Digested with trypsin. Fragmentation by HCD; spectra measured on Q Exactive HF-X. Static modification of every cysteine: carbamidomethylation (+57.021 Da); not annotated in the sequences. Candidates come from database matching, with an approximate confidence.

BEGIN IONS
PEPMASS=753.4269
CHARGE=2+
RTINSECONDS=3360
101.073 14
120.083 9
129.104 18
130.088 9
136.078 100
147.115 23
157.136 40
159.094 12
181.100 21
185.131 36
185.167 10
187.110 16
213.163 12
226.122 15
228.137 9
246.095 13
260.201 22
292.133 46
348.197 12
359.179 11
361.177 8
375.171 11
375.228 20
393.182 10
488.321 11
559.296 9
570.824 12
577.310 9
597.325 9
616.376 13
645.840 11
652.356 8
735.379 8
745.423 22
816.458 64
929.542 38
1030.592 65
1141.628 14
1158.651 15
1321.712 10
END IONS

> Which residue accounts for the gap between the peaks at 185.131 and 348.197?
The peaks are 163.066 apart, matching tyrosine (Y) with residue mass 163.063.

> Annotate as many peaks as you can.
m/z 147.115: y1 +K
m/z 260.201: y2 +L
m/z 375.228: y3 +D
m/z 616.376: y5 +QI
m/z 745.423: y6 +E
m/z 816.458: y7 +A
m/z 929.542: y8 +I
m/z 1030.592: y9 +T
m/z 1158.651: y10 +Q
m/z 1321.712: y11 +Y
m/z 185.131: b2 +AL
m/z 348.197: b3 +Y
m/z 577.310: b5 +QT
m/z 129.104: y1-H2O
m/z 130.088: y1-NH3
m/z 1141.628: y10-NH3
m/z 570.824: y10-H2O²⁺
m/z 652.356: y11-H2O²⁺
m/z 559.296: b5-H2O
m/z 157.136: a2
m/z 292.133: int YQ
m/z 375.171: int YQT-H2O
m/z 393.182: int YQT
m/z 101.073: imm. Q
m/z 136.078: imm. Y

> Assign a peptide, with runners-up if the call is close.
* ALYQTIAEQIDLK | 0.99